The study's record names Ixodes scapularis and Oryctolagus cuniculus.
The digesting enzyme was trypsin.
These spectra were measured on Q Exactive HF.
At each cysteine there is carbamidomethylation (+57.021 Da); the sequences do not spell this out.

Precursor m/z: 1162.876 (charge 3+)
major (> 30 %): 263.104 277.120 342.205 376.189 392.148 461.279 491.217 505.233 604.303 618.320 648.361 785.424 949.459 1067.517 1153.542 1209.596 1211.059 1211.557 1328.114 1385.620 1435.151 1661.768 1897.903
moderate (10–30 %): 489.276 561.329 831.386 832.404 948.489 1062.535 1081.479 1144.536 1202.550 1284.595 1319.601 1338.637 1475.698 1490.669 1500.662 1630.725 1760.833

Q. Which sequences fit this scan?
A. IIDFEVDSFN[+0.9840]GDHVHVGEHEFNYHSTEALK (0.99)

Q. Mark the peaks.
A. y20(2+) 1153.542; b3 342.205; internal DFE 392.148; y21(2+) iso1 1211.557; internal IDFE 505.233; y18(2+) 1067.517; y14 1661.768; internal DFEV 491.217; y6 648.361; y24(2+) 1385.620; y23(2+) 1328.114; y21(2+) 1211.059; y16(2+) 949.459; internal DF 263.104; b5 618.320; internal FE 277.120; y7 785.424; y10 1209.596; internal IDF 376.189; y16 1897.903; a4 461.279; y25(2+) 1435.151; y21-NH3(2+) 1202.550; y12 1475.698; y14(2+) 831.386; y23-NH3(2+) 1319.601; b7 832.404; y11 1338.637; y8 948.489; b13 1490.669; y28(2+) 1630.725; y9 1062.535; y5 561.329; y15 1760.833; b4 489.276; y22(2+) 1284.595; y20-H2O(2+) 1144.536

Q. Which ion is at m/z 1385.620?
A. m/z: 1385.620 | Ion: y24(2+) | Description: the last 24 residues (DSFNGDHVHVGEHEFNYHSTEALK), charge 2+

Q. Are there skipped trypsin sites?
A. No.